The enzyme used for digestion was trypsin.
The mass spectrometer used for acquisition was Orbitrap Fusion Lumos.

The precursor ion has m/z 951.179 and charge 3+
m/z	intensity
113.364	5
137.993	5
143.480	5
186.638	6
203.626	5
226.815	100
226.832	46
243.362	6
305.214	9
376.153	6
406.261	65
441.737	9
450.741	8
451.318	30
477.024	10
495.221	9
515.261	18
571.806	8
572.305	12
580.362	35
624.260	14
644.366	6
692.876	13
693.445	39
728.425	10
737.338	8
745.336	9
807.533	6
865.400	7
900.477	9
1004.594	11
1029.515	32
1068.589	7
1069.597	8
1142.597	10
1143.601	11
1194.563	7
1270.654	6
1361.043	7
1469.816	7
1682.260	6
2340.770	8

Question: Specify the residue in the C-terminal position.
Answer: K, lysine.

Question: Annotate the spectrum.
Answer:
| m/z | ion |
|---|---|
| 305.21 | tag ion |
| 376.15 | internal IDM(ox) |
| 406.26 | b(1) |
| 451.32 | y(1) |
| 495.22 | internal PPGAGD |
| 580.36 | y(2) |
| 693.45 | y(3) |
| 728.43 | b(5) |
| 900.48 | b(7) |
| 1004.59 | y(6)-CH4SO |
| 1029.52 | b(8) |
| 1068.59 | y(6) |
| 1069.60 | y(6) isotope |
| 1142.60 | b(9) |
| 1143.60 | b(9) isotope |
| 1270.65 | b(10) |

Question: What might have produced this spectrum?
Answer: (tmtpro)-TPPGAGDEIQLTDAIDM(ox)LIEK(tmtpro) - secure, 99%

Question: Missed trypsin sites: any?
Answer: Missed cleavages: none.